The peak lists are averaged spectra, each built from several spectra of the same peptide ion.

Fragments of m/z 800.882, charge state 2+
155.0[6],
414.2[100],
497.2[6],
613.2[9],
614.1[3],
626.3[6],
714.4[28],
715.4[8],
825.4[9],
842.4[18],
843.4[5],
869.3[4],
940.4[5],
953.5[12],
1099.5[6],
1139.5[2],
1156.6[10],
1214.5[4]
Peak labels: 414.2 (y4), 497.2 (y5-18), 613.2 (b8-18), 614.1 (b8-18 13C), 626.3 (y6-17), 714.4 (y7), 715.4 (y7 13C), 825.4 (y8-17), 842.4 (y8), 843.4 (y8 13C), 869.3 (b10-18), 940.4 (b11-18), 953.5 (y9-17), 1099.5 (y10), 1139.5 (y11-17), 1156.6 (y11)
Peptide call: ESGGGGGEQQAQTPGLK
Probability correct: 90%
PTMs: none; Bonds covered: 5 of 16

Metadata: Sampled organism(s): Zea mays. Fragmentation by HCD. The fragment scans are low resolution (about ±0.5 m/z).